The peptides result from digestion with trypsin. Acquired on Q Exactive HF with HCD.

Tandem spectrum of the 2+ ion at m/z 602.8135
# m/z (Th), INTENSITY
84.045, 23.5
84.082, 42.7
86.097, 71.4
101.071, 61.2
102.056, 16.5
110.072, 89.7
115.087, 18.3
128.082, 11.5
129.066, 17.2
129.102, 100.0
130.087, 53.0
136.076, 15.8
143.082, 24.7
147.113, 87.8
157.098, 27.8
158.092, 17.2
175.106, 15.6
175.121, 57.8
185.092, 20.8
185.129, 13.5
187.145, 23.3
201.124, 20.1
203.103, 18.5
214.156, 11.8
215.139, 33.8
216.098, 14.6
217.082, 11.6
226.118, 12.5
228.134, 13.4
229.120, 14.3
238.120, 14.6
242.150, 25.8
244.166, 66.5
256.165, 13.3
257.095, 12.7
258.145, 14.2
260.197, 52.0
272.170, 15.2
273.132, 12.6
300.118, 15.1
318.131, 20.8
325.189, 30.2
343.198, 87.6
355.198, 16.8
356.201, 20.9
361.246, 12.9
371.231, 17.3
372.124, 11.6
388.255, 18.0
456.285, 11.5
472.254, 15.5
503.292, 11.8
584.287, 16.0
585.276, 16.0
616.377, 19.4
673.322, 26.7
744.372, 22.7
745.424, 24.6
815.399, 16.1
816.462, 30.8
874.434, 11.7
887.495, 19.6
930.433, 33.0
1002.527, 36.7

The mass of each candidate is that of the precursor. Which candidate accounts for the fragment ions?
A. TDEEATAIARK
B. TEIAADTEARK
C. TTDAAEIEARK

C, i.e. TTDAAEIEARK. In terms of matched b and y ions, the counts are 2 for A, 2 for B and 9 for C.

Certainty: high
Peaks accounted for: 129.102 is y1-H2O | 147.113 is y1 | 86.097 is Imm-L/I | 130.087 is y1-NH3 | 84.082 is Imm-K-NH3 | 1002.527 is y9 | 816.462 is y7 | 745.424 is y6 | 84.045 is Imm-E-H2O | 185.092 is b2-H2O | 318.131 is b3 | 887.495 is y8 | 616.377 is y5 | 203.103 is b2 | 102.056 is Imm-E | 175.106 is a2 | 300.118 is b3-H2O | 503.292 is y4